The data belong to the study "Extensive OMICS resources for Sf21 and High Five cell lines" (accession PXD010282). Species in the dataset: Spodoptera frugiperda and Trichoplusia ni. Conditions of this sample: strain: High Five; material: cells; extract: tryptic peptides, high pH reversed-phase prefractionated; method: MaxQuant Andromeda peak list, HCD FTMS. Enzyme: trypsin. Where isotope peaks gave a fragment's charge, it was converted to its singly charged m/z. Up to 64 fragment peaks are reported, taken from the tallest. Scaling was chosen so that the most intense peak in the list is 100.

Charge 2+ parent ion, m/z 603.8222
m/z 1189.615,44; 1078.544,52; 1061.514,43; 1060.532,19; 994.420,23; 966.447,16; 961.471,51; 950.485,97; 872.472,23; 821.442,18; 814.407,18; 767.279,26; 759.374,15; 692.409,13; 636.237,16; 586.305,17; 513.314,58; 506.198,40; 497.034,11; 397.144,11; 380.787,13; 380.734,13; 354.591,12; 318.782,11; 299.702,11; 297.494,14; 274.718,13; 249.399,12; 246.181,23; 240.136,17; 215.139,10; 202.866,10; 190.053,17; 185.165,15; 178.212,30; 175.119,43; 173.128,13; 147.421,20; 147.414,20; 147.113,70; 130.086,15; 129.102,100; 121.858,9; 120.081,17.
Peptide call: KQEEGIEFVK, probability 99%
PTMs: none
Molecular formula: C54H87N13O18
Explained intensity: 46%
Cleavages seen: 5 of 9
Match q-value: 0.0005
Neutral mass: 1205.630 Da
Assignments: 120.081 [Imm-F], 129.102 [y1-H2O], 130.086 [y1-NH3], 147.113 [y1], 240.136 [b2-NH3], 246.181 [y2], 821.442 [y7], 950.485 [y8], 961.471 [b8], 1060.532 [b9], 1061.514 [y9-NH3], 1078.544 [y9]